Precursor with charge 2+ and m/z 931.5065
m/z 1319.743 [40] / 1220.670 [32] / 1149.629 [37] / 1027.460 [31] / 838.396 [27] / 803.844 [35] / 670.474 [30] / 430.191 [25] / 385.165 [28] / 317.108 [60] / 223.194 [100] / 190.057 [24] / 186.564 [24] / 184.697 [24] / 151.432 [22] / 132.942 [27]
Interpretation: SDNLIVALVVVESQYGR
ID confidence: 90%
Modifications: none
Intensity explained: 39%
Backbone bonds with an ion: 6 of 16
Organism: Nitrososphaera viennensis
Precursor neutral mass: 1860.998 Da
Residues the ladder does not order: S1-N3, L8-V10, V11-R17
Ions assigned: 317.108 (b3), 430.191 (b4), 838.396 (y7), 1149.629 (y10), 1220.670 (y11), 1319.743 (y12)

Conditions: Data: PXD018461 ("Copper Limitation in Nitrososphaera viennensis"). Source organism: Nitrososphaera viennensis EN76. Conditions of this sample: strain: EN76; material: cells; treatment: copper limitation (TETA chelator); time: 13 days; extract: TRIzol protein extract. Proteins were subjected to digestion with trypsin. The mass spectrometer used for acquisition was Q Exactive Plus. Fragment m/z values are singly charged equivalents where a charge could be assigned, and as recorded otherwise.